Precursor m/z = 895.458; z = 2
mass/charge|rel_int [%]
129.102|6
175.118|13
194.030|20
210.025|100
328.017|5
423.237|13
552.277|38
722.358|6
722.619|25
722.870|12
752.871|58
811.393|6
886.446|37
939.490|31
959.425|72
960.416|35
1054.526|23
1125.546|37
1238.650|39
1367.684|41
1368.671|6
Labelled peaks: y1 (175.118); y7 (811.393); y8 (939.490); y9 (1054.526); y10 (1125.546); y11 (1238.650); y12 (1367.684); y13++ (752.871); b4 (423.237); b5 (552.277); precursor-H2O++ (886.446)
Match: ATLHELADKYSVSAER
Estimated confidence: almost certain, 99%
Molecular formula: C77H124N22O27
Explained intensity: 54%
Cleavages seen: 8 of 15
Protein match: RNA polymerase sigma factor RpoH (rpoH, Q7CCA6)

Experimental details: The sample originates from Pseudomonas putida KT2440. The peptides result from digestion with trypsin. Instrument of acquisition: LTQ Orbitrap XL.